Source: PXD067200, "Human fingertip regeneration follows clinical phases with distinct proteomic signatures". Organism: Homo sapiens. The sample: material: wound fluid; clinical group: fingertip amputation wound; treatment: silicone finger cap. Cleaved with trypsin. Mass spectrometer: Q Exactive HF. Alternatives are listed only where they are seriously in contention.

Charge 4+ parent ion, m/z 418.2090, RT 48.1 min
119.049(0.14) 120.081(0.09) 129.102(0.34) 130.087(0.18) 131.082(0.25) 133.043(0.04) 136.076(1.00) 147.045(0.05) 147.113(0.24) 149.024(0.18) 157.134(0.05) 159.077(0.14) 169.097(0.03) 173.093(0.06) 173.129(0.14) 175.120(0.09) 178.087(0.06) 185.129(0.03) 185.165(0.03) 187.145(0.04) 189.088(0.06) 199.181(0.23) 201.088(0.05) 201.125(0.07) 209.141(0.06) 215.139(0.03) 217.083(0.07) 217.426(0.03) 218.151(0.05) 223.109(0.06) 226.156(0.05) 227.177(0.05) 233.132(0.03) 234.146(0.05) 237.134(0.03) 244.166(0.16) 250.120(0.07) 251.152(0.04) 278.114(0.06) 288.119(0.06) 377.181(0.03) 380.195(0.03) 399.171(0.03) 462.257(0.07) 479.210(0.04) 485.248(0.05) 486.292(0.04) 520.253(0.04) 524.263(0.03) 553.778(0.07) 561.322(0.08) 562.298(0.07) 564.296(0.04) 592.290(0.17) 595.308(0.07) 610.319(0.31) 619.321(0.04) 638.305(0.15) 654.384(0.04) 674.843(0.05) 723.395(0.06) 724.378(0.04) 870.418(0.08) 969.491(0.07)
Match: YSAELHVAH[Carbamidomethyl]WNSAK (0.70); other (0.30)
Precursor neutral mass: 1668.807 Da
Ions assigned: 136.08 is Imm-Y; 129.10 is y1-H2O; 610.32 is y10++; 147.11 is y1; 130.09 is y1-NH3; 870.42 is y7; 553.78 is y9++; 201.13 is y2-NH3; 969.49 is y8; 223.11 is a2; 288.12 is int SAE; 218.15 is y2; 674.84 is y11++; 485.25 is y8++; 380.20 is int ELH